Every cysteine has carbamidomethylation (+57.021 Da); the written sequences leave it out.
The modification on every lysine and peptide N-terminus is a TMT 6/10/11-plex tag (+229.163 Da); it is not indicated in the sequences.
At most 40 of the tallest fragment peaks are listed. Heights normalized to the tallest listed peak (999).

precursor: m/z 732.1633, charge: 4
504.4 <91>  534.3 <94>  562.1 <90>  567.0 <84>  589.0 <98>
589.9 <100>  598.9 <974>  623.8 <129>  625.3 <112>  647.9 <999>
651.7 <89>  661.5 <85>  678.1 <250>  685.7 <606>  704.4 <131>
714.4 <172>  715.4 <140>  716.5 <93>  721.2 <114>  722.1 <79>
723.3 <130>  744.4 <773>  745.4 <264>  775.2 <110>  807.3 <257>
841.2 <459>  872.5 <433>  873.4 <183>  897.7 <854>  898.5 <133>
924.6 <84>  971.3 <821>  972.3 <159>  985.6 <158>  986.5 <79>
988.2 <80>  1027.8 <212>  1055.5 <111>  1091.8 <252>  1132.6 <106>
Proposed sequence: LPSKEELVDPNIFIQPITEER
Confidence: 0.90
Mods: only the fixed ones; Cleavages seen: 7 of 20; From protein: Chromodomain-helicase-DNA-binding protein 9 (CHD9, Q3L8U1); Protein positions: 1900-1920; Species: Homo sapiens; Neutral mass: 2924.624 Da; Order taken from the database: L1-V8, D9-N11, P16-I17, T18-R21
Peak annotations: 534.3 y4; 567.0 y9^2+; 623.8 y10^2+; 678.1 b8^2+; 744.4 y6; 745.4 y6 13C; 775.2 b10-H2O^2+; 841.2 b11^2+; 872.5 y7; 873.4 y7 13C; 897.7 b12^2+; 971.3 b13^2+; 985.6 y8; 986.5 y8 13C; 1027.8 b14^2+; 1091.8 b15^2+; 1132.6 y9

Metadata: Species of origin: Homo sapiens. Sample conditions: fraction: 17. The protein sample was treated with trypsin for digestion. Fragmentation was carried out by CID, with Orbitrap Fusion Lumos as the instrument. Low-resolution MS/MS; allow 0.5 m/z on fragment masses.